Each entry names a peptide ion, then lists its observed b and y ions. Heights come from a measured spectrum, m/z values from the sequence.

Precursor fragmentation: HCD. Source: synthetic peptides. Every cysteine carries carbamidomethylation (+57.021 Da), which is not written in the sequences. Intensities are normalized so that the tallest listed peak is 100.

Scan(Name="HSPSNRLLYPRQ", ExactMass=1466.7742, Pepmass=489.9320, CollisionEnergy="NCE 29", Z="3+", moz=np.array([147.076, 225.098, 282.150, 340.167, 396.709, 400.230, 453.251, 473.285, 530.307, 534.783, 563.294, 573.823, 622.349, 661.360, 665.865, 676.378, 789.462]), height=np.array([3, 31, 1, 2, 1, 3, 1, 1, 1, 1, 2, 2, 100, 1, 52, 2, 2]), ann=["y1", "b2", "y4++", "b6++", "b7++", "y3", "b8++", "y7++", "y8++", "b9++", "y4", "y9++", "y10++", "b11++", "y11++", "y5", "y6"])

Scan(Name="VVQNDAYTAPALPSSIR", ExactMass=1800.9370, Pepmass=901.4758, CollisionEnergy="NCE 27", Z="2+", moz=np.array([175.119, 199.144, 288.203, 327.203, 375.235, 441.246, 462.267, 556.273, 559.320, 627.310, 672.404, 743.441, 790.373, 802.407, 840.494, 891.421, 911.531, 962.458, 1012.579, 1130.548, 1175.642, 1243.632, 1246.679, 1361.706, 1475.749, 1603.807]), height=np.array([3, 5, 1, 7, 1, 2, 2, 6, 55, 6, 6, 3, 5, 2, 100, 4, 32, 7, 48, 1, 29, 2, 14, 7, 11, 2]), ann=["y1", "b2", "y2", "b3", "y3", "b4", "y4", "b5", "y5", "b6", "y6", "y7", "b7", "y15++", "y8", "b8", "y9", "b9", "y10", "b11", "y11", "b12", "y12", "y13", "y14", "y15"])

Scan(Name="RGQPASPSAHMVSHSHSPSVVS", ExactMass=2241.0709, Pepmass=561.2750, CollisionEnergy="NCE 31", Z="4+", moz=np.array([106.050, 205.118, 255.643, 342.188, 495.249, 510.278, 556.599, 560.769, 585.609, 597.310, 610.304, 617.960, 634.304, 646.971, 653.820, 679.994, 713.017, 765.865, 781.395, 834.395, 852.432, 866.907, 877.911, 1019.487]), height=np.array([29, 18, 2, 13, 25, 3, 8, 14, 53, 6, 9, 11, 3, 100, 3, 29, 4, 9, 3, 18, 12, 3, 24, 8]), ann=["y1", "y2", "b5++", "b3", "b10++", "b5", "b16+++", "b11++", "b17+++", "b6", "b12++", "b18+++", "y19+++", "b19+++", "b13++", "b20+++", "b21+++", "b15++", "b8", "b16++", "b9", "y17++", "b17++", "b20++"])

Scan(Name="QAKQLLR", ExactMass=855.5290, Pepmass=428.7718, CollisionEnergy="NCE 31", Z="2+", moz=np.array([175.119, 285.174, 288.203, 328.198, 569.341, 682.425]), height=np.array([100, 2, 7, 5, 33, 59]), ann=["y1", "b5++", "y2", "b3", "b5", "b6"])

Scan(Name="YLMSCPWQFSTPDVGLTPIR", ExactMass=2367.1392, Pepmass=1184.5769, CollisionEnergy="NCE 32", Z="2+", moz=np.array([175.119, 277.155, 385.256, 408.195, 486.303, 495.227, 599.388, 655.258, 656.409, 755.477, 857.452, 870.504, 937.467, 967.557, 1066.448, 1068.605, 1155.637, 1302.705, 1430.764, 1616.843, 1713.896, 1873.927, 1960.959]), height=np.array([12, 62, 34, 14, 21, 7, 4, 8, 33, 57, 6, 5, 6, 100, 6, 29, 81, 91, 34, 14, 91, 9, 4]), ann=["y1", "b2", "y3", "b3", "y4", "b4", "y5", "b5", "y6", "y7", "y15++", "y8", "y16++", "y9", "b8", "y10", "y11", "y12", "y13", "y14", "y15", "y16", "y17"])

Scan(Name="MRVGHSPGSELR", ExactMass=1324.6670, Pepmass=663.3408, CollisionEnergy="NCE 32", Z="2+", moz=np.array([175.119, 288.149, 288.203, 387.217, 441.725, 444.239, 455.222, 470.236, 519.743, 576.285, 581.298, 597.821, 658.352, 668.330, 745.384, 822.404, 882.443, 909.436, 939.464, 1038.479, 1151.563]), height=np.array([45, 14, 100, 3, 3, 3, 3, 4, 10, 7, 11, 5, 30, 16, 21, 3, 8, 3, 24, 69, 12]), ann=["y1", "b2", "y2", "b3", "y8++", "b4", "b9++", "y9++", "b10++", "b11++", "b5", "y11++", "y6", "b6", "y7", "b8", "y8", "b9", "y9", "b10", "b11"])

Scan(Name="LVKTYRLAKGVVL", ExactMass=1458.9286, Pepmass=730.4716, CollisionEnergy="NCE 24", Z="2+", moz=np.array([132.102, 213.160, 231.170, 341.255, 442.302, 515.355, 537.345, 565.856, 586.392, 615.390, 624.395, 664.924, 673.930, 874.551, 945.588, 1018.641, 1073.683, 1119.688, 1229.773, 1247.783]), height=np.array([2, 4, 7, 2, 2, 6, 11, 6, 2, 61, 21, 100, 9, 2, 7, 3, 9, 9, 5, 5]), ann=["y1", "b2", "y2", "b3", "b4", "y5", "b9++", "b10++", "y6", "b11++", "y11++", "b12++", "y12++", "b7", "b8", "y9", "b9", "y10", "b11", "y11"])

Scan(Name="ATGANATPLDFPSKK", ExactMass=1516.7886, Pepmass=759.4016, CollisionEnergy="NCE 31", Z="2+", moz=np.array([147.113, 173.092, 230.114, 275.208, 301.151, 362.240, 415.194, 459.293, 466.266, 486.231, 516.790, 587.278, 606.361, 609.330, 644.848, 673.359, 721.388, 723.883, 834.472, 912.442, 931.525, 1032.572, 1059.510, 1103.609, 1217.652, 1288.690, 1345.711]), height=np.array([4, 7, 11, 3, 8, 3, 13, 38, 3, 8, 2, 7, 33, 2, 1, 6, 8, 4, 3, 1, 100, 33, 1, 20, 18, 2, 5]), ann=["y1", "b2", "b3", "y2", "b4", "y3", "b5", "y4", "y8++", "b6", "y9++", "b7", "y5", "y11++", "y12++", "y13++", "y6", "y14++", "y7", "b10", "y8", "y9", "b11", "y10", "y11", "y12", "y13"])

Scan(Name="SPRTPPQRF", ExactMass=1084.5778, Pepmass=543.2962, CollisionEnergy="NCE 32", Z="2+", moz=np.array([166.086, 341.193, 442.241, 460.757, 499.780, 644.352, 745.399, 764.405]), height=np.array([14, 21, 25, 48, 24, 100, 48, 35]), ann=["y1", "b3", "b4", "b8++", "y8++", "y5", "y6", "b7"])

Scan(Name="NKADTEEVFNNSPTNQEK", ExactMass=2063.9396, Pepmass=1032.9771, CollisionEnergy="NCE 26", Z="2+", moz=np.array([314.182, 404.214, 429.209, 659.299, 716.357, 788.342, 803.389, 887.411, 917.432, 1031.475, 1034.479, 1178.544, 1349.597, 1406.655, 1535.697, 1822.809]), height=np.array([30, 28, 52, 32, 76, 48, 33, 90, 30, 63, 25, 100, 29, 42, 30, 25]), ann=["b3", "y3", "b4", "b6", "y6", "b7", "y7", "b8", "y8", "y9", "b9", "y10", "b12", "y12", "y13", "y16"])

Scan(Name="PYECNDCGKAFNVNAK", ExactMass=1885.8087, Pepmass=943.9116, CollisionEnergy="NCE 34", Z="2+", moz=np.array([147.113, 218.150, 261.123, 332.193, 390.166, 431.261, 545.304, 550.197, 664.240, 692.373, 728.785, 749.332, 763.410, 779.266, 813.854, 835.340, 891.505, 895.385, 948.526, 996.319, 1108.557, 1124.414, 1195.451, 1223.584, 1337.627, 1342.519, 1497.657]), height=np.array([35, 52, 100, 94, 73, 26, 45, 17, 12, 35, 12, 15, 50, 37, 11, 7, 8, 17, 32, 10, 32, 18, 13, 20, 17, 11, 24]), ann=["y1", "y2", "b2", "y3", "b3", "y4", "y5", "b4", "b5", "y6", "b12++", "y13++", "y7", "b6", "y14++", "b14++", "y8", "y15++", "y9", "b8", "y10", "b9", "b10", "y11", "y12", "b11", "y13"])